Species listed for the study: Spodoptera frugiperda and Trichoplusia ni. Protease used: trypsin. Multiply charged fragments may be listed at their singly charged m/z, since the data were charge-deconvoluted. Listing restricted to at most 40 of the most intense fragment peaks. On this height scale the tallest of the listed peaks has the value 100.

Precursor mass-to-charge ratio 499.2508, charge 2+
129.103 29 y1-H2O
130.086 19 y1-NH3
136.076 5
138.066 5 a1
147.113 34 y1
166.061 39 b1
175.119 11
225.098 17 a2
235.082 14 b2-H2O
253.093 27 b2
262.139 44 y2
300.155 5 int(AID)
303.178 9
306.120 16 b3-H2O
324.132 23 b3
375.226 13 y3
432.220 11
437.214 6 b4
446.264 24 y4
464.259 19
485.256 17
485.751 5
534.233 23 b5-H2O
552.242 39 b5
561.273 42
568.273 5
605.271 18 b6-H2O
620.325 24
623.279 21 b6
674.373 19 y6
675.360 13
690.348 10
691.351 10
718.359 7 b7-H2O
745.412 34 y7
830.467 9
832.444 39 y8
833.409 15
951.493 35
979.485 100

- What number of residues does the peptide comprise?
  Its length is 9 residues.

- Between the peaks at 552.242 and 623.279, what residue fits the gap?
  The gap equals 71.037 and corresponds to alanine (A), which has a residue mass of 71.037.

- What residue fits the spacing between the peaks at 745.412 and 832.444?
  The spacing of 87.032 matches serine (S), whose residue mass is 87.032.

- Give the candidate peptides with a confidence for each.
  - (+27.99)-HSAIDALDK - highly likely, 90%